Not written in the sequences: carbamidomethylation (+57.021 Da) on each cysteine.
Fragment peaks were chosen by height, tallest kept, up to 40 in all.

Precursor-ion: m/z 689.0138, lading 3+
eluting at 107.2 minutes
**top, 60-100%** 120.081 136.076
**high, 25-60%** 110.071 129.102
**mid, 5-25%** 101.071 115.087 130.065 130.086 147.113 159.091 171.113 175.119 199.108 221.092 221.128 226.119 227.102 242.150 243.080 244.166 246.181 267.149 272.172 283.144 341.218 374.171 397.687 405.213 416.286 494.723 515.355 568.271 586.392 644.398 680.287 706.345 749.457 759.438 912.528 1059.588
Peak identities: 101.07 -> Imm-Q, 120.08 -> Imm-F, 129.10 -> y1-18, 130.09 -> y1-17, 136.08 -> Imm-Y, 147.11 -> y1, 171.11 -> internal AV, 221.09 -> b2, 226.12 -> internal PQ, 242.15 -> internal AVA, 246.18 -> y2, 341.22 -> internal AVAV, 405.21 -> internal YAVA, 416.29 -> y4, 494.72 -> b9-18^2+, 515.36 -> y5, 586.39 -> y6, 680.29 -> b6, 749.46 -> y7, 1059.59 -> y9
Possible sequences:
- YGSKEDPQTFYYAVAVVK (prob. 0.99)
Order not fixed by the main ion series: Y1-G2, S3-D6, P7-T9, F10-Y11, A15-V16

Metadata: This one is from Homo sapiens. Fragmentation: HCD.